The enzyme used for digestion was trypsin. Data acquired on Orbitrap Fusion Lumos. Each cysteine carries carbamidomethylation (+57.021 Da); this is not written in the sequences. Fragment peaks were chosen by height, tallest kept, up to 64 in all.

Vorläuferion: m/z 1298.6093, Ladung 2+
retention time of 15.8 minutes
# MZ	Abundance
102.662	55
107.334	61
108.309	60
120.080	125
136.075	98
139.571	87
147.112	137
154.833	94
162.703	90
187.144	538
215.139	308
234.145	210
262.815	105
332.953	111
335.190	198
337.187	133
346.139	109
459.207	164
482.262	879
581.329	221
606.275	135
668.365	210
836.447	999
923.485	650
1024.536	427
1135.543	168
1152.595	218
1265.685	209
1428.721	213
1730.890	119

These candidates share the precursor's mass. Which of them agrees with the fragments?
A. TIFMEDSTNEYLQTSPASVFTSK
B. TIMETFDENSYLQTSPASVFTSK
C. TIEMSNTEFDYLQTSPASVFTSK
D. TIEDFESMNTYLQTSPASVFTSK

Choose D, TIEDFESMNTYLQTSPASVFTSK.

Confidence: 0.99
Fragment assignments: 147.11 is y1, 234.15 is y2, 335.19 is y3, 482.26 is y4, 581.33 is y5, 668.37 is y6, 836.45 is y8, 923.49 is y9, 1024.54 is y10, 1152.60 is y11, 1265.69 is y12, 1428.72 is y13, 215.14 is b2, 459.21 is b4, 606.28 is b5, 1135.54 is y11-NH3, 187.14 is a2, 120.08 is imm F, 136.08 is imm Y